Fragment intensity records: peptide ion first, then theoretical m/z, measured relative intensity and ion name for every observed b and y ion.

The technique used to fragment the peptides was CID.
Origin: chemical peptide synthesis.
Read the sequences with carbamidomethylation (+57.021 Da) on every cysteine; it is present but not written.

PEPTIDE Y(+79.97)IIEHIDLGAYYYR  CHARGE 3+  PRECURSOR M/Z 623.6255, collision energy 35
-----
peak_mz 175.119, RelativeIntensity 10, id y1+
peak_mz 251.126, RelativeIntensity 20, id y3++
peak_mz 332.658, RelativeIntensity 150, id y4++
peak_mz 338.182, RelativeIntensity 200, id y2+
peak_mz 357.121, RelativeIntensity 130, id b2+
peak_mz 368.657, RelativeIntensity 60, id b5++
peak_mz 396.687, RelativeIntensity 140, id y6++
peak_mz 425.199, RelativeIntensity 100, id b6++
peak_mz 453.229, RelativeIntensity 110, id y7++
peak_mz 470.205, RelativeIntensity 90, id b3+
peak_mz 482.712, RelativeIntensity 260, id b7++
peak_mz 501.246, RelativeIntensity 579, id y3+
peak_mz 510.743, RelativeIntensity 150, id y8++
peak_mz 539.254, RelativeIntensity 500, id b8++
peak_mz 567.285, RelativeIntensity 929, id y9++
peak_mz 599.248, RelativeIntensity 160, id b4+
peak_mz 603.284, RelativeIntensity 999, id b10++
peak_mz 635.814, RelativeIntensity 70, id y10++
peak_mz 664.309, RelativeIntensity 859, id y4+
peak_mz 684.815, RelativeIntensity 230, id b11++
peak_mz 700.336, RelativeIntensity 80, id y11++
peak_mz 735.346, RelativeIntensity 300, id y5+
peak_mz 736.307, RelativeIntensity 80, id b5+
peak_mz 756.878, RelativeIntensity 180, id y12++
peak_mz 766.347, RelativeIntensity 200, id b12++
peak_mz 792.367, RelativeIntensity 440, id y6+
peak_mz 813.420, RelativeIntensity 120, id y13++
peak_mz 847.879, RelativeIntensity 170, id b13++
peak_mz 849.391, RelativeIntensity 90, id b6+
peak_mz 905.452, RelativeIntensity 90, id y7+
peak_mz 964.418, RelativeIntensity 300, id b7+
peak_mz 1020.479, RelativeIntensity 60, id y8+
peak_mz 1077.502, RelativeIntensity 140, id b8+
peak_mz 1133.563, RelativeIntensity 30, id y9+
peak_mz 1134.523, RelativeIntensity 90, id b9+
peak_mz 1205.560, RelativeIntensity 150, id b10+
peak_mz 1368.624, RelativeIntensity 10, id b11+
-----

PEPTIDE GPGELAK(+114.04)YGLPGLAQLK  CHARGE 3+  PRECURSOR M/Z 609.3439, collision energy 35
-----
peak_mz 260.197, RelativeIntensity 10, id y2+
peak_mz 341.146, RelativeIntensity 40, id b4+
peak_mz 363.729, RelativeIntensity 859, id y7++
peak_mz 388.255, RelativeIntensity 10, id y3+
peak_mz 420.271, RelativeIntensity 40, id y8++
peak_mz 448.782, RelativeIntensity 10, id y9++
peak_mz 454.230, RelativeIntensity 50, id b5+
peak_mz 459.293, RelativeIntensity 70, id y4+
peak_mz 465.738, RelativeIntensity 30, id b8++
peak_mz 494.248, RelativeIntensity 30, id b9++
peak_mz 525.267, RelativeIntensity 120, id b6+
peak_mz 530.313, RelativeIntensity 40, id y10++
peak_mz 550.790, RelativeIntensity 360, id b10++
peak_mz 572.377, RelativeIntensity 60, id y5+
peak_mz 599.317, RelativeIntensity 30, id b11++
peak_mz 627.828, RelativeIntensity 20, id b12++
peak_mz 629.398, RelativeIntensity 140, id y6+
peak_mz 651.382, RelativeIntensity 50, id y11++
peak_mz 684.370, RelativeIntensity 20, id b13++
peak_mz 686.901, RelativeIntensity 90, id y12++
peak_mz 719.888, RelativeIntensity 20, id b14++
peak_mz 726.451, RelativeIntensity 999, id y7+
peak_mz 743.443, RelativeIntensity 80, id y13++
peak_mz 767.405, RelativeIntensity 50, id b7+
peak_mz 783.917, RelativeIntensity 20, id b15++
peak_mz 807.964, RelativeIntensity 10, id y14++
peak_mz 836.475, RelativeIntensity 20, id y15++
peak_mz 839.535, RelativeIntensity 20, id y8+
peak_mz 840.459, RelativeIntensity 50, id b16++
peak_mz 896.556, RelativeIntensity 40, id y9+
peak_mz 930.468, RelativeIntensity 20, id b8+
peak_mz 987.489, RelativeIntensity 30, id b9+
peak_mz 1100.573, RelativeIntensity 260, id b10+
-----

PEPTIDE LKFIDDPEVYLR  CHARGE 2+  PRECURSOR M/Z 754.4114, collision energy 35
-----
peak_mz 242.186, RelativeIntensity 80, id b2+
peak_mz 288.203, RelativeIntensity 20, id y2+
peak_mz 389.255, RelativeIntensity 140, id b3+
peak_mz 451.266, RelativeIntensity 90, id y3+
peak_mz 502.339, RelativeIntensity 100, id b4+
peak_mz 503.746, RelativeIntensity 20, id y8++
peak_mz 550.335, RelativeIntensity 60, id y4+
peak_mz 617.366, RelativeIntensity 350, id b5+
peak_mz 633.822, RelativeIntensity 30, id y10++
peak_mz 679.377, RelativeIntensity 20, id y5+
peak_mz 697.869, RelativeIntensity 110, id y11++
peak_mz 732.393, RelativeIntensity 549, id b6+
peak_mz 776.430, RelativeIntensity 999, id y6+
peak_mz 891.457, RelativeIntensity 589, id y7+
peak_mz 958.488, RelativeIntensity 20, id b8+
peak_mz 1006.484, RelativeIntensity 509, id y8+
peak_mz 1057.556, RelativeIntensity 80, id b9+
peak_mz 1119.568, RelativeIntensity 340, id y9+
peak_mz 1220.620, RelativeIntensity 20, id b10+
peak_mz 1266.636, RelativeIntensity 689, id y10+
peak_mz 1333.704, RelativeIntensity 40, id b11+
-----

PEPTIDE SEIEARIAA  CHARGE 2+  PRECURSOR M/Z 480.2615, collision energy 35
-----
peak_mz 161.092, RelativeIntensity 60, id y2+
peak_mz 217.082, RelativeIntensity 240, id b2+
peak_mz 274.176, RelativeIntensity 30, id y3+
peak_mz 330.166, RelativeIntensity 100, id b3+
peak_mz 343.677, RelativeIntensity 10, id b6++
peak_mz 372.224, RelativeIntensity 240, id y7++
peak_mz 400.219, RelativeIntensity 80, id b7++
peak_mz 430.277, RelativeIntensity 70, id y4+
peak_mz 435.738, RelativeIntensity 999, id b8++
peak_mz 436.745, RelativeIntensity 10, id y8++
peak_mz 459.209, RelativeIntensity 70, id b4+
peak_mz 501.314, RelativeIntensity 150, id y5+
peak_mz 530.246, RelativeIntensity 30, id b5+
peak_mz 630.357, RelativeIntensity 290, id y6+
peak_mz 686.347, RelativeIntensity 90, id b6+
peak_mz 743.441, RelativeIntensity 400, id y7+
peak_mz 799.431, RelativeIntensity 200, id b7+
peak_mz 870.468, RelativeIntensity 40, id b8+
-----

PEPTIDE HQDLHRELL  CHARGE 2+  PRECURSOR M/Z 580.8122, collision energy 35
-----
peak_mz 245.186, RelativeIntensity 30, id y2+
peak_mz 247.622, RelativeIntensity 71, id b4++
peak_mz 266.125, RelativeIntensity 151, id b2+
peak_mz 381.152, RelativeIntensity 172, id b3+
peak_mz 394.202, RelativeIntensity 50, id b6++
peak_mz 448.253, RelativeIntensity 20, id y7++
peak_mz 458.723, RelativeIntensity 434, id b7++
peak_mz 494.236, RelativeIntensity 111, id b4+
peak_mz 512.283, RelativeIntensity 424, id y8++
peak_mz 515.265, RelativeIntensity 999, id b8++
peak_mz 530.330, RelativeIntensity 182, id y4+
peak_mz 631.295, RelativeIntensity 91, id b5+
peak_mz 667.389, RelativeIntensity 192, id y5+
peak_mz 780.473, RelativeIntensity 272, id y6+
peak_mz 787.396, RelativeIntensity 40, id b6+
peak_mz 895.500, RelativeIntensity 605, id y7+
peak_mz 916.438, RelativeIntensity 20, id b7+
peak_mz 1023.558, RelativeIntensity 141, id y8+
-----

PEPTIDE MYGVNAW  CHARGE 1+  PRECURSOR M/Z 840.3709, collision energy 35
-----
peak_mz 295.111, RelativeIntensity 30, id b2+
peak_mz 352.133, RelativeIntensity 70, id b3+
peak_mz 390.177, RelativeIntensity 130, id y3+
peak_mz 451.201, RelativeIntensity 70, id b4+
peak_mz 489.246, RelativeIntensity 50, id y4+
peak_mz 546.267, RelativeIntensity 70, id y5+
peak_mz 565.244, RelativeIntensity 130, id b5+
peak_mz 636.281, RelativeIntensity 999, id b6+
peak_mz 709.330, RelativeIntensity 30, id y6+
-----

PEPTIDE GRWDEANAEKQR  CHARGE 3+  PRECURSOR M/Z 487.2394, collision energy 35
-----
peak_mz 175.119, RelativeIntensity 140, id y1+
peak_mz 200.608, RelativeIntensity 50, id b3++
peak_mz 214.130, RelativeIntensity 80, id b2+
peak_mz 216.140, RelativeIntensity 120, id y3++
peak_mz 258.122, RelativeIntensity 10, id b4++
peak_mz 280.661, RelativeIntensity 60, id y4++
peak_mz 303.178, RelativeIntensity 519, id y2+
peak_mz 316.180, RelativeIntensity 370, id y5++
peak_mz 322.643, RelativeIntensity 40, id b5++
peak_mz 358.162, RelativeIntensity 100, id b6++
peak_mz 373.201, RelativeIntensity 280, id y6++
peak_mz 400.209, RelativeIntensity 250, id b3+
peak_mz 408.720, RelativeIntensity 999, id y7++
peak_mz 415.183, RelativeIntensity 160, id b7++
peak_mz 431.272, RelativeIntensity 729, id y3+
peak_mz 450.702, RelativeIntensity 200, id b8++
peak_mz 473.241, RelativeIntensity 629, id y8++
peak_mz 515.236, RelativeIntensity 569, id b4+
peak_mz 530.755, RelativeIntensity 130, id y9++
peak_mz 560.315, RelativeIntensity 719, id y4+
peak_mz 579.270, RelativeIntensity 40, id b10++
peak_mz 623.794, RelativeIntensity 390, id y10++
peak_mz 631.352, RelativeIntensity 579, id y5+
peak_mz 643.300, RelativeIntensity 170, id b11++
peak_mz 644.279, RelativeIntensity 819, id b5+
peak_mz 701.845, RelativeIntensity 30, id y11++
peak_mz 715.316, RelativeIntensity 609, id b6+
peak_mz 745.395, RelativeIntensity 220, id y6+
peak_mz 816.432, RelativeIntensity 20, id y7+
peak_mz 829.359, RelativeIntensity 250, id b7+
peak_mz 900.396, RelativeIntensity 120, id b8+
peak_mz 1029.438, RelativeIntensity 130, id b9+
peak_mz 1157.533, RelativeIntensity 20, id b10+
-----

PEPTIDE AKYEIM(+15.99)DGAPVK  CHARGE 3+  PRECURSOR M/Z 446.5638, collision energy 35
-----
peak_mz 147.113, RelativeIntensity 60, id y1+
peak_mz 172.121, RelativeIntensity 20, id y3++
peak_mz 200.139, RelativeIntensity 140, id b2+
peak_mz 246.181, RelativeIntensity 20, id y2+
peak_mz 293.663, RelativeIntensity 80, id y6++
peak_mz 303.168, RelativeIntensity 50, id b5++
peak_mz 343.234, RelativeIntensity 220, id y3+
peak_mz 363.203, RelativeIntensity 120, id b3+
peak_mz 367.181, RelativeIntensity 999, id y7++
peak_mz 376.686, RelativeIntensity 470, id b6++
peak_mz 414.271, RelativeIntensity 190, id y4+
peak_mz 423.723, RelativeIntensity 240, id y8++
peak_mz 434.199, RelativeIntensity 160, id b7++
peak_mz 462.710, RelativeIntensity 50, id b8++
peak_mz 471.293, RelativeIntensity 220, id y5+
peak_mz 488.244, RelativeIntensity 50, id y9++
peak_mz 492.245, RelativeIntensity 160, id b4+
peak_mz 498.229, RelativeIntensity 80, id b9++
peak_mz 569.776, RelativeIntensity 569, id y10++
peak_mz 586.320, RelativeIntensity 769, id y6+
peak_mz 596.289, RelativeIntensity 110, id b11++
peak_mz 605.329, RelativeIntensity 490, id b5+
peak_mz 633.824, RelativeIntensity 140, id y11++
peak_mz 733.355, RelativeIntensity 100, id y7+
peak_mz 752.365, RelativeIntensity 40, id b6+
peak_mz 846.439, RelativeIntensity 20, id y8+
peak_mz 867.392, RelativeIntensity 20, id b7+
peak_mz 995.450, RelativeIntensity 10, id b9+
-----